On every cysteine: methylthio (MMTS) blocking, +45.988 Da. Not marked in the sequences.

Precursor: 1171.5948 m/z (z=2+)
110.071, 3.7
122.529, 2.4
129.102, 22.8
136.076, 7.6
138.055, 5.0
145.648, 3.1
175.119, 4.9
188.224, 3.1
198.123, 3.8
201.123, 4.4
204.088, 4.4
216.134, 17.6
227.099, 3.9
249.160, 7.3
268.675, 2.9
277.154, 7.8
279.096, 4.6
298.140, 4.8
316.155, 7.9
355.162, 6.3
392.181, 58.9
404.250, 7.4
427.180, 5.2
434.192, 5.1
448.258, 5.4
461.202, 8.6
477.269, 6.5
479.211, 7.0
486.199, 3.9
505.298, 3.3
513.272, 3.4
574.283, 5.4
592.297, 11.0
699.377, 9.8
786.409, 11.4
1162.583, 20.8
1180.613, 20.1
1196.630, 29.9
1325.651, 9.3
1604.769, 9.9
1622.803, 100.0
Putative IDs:
1) IYDLSKPEAEPDVVSGHTSGIK - 90%
Monoisotopic mass: 2341.1802 Da
Precursor error: -2.2 ppm
Protein match: Serine-threonine kinase receptor-associated protein (STRAP, Q5ZL33)
Protein positions: 126-147
Measured neutral mass: 2341.175 Da
Ions assigned: 110.071 [Imm-H], 129.102 [y1-H2O], 136.076 [Imm-Y], 198.123 [internal-SK-H2O], 201.123 [internal-LS], 216.134 [internal-SK], 249.160 [a2], 277.154 [b2], 279.096 [internal-YD], 298.140 [internal-PEA], 392.181 [b3], 404.250 [y4], 427.180 [internal-PEAE], 479.211 [internal-YDLS], 505.298 [y5], 574.283 [b5-H2O], 592.297 [b5], 699.377 [y7], 786.409 [y8], 1162.583 [precursor-H2O^2], 1196.630 [y12], 1622.803 [y16]

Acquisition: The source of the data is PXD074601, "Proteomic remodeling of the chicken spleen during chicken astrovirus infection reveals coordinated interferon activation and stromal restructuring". Material from Gallus gallus was analysed. Cleaved with trypsin. Recorded on Q Exactive.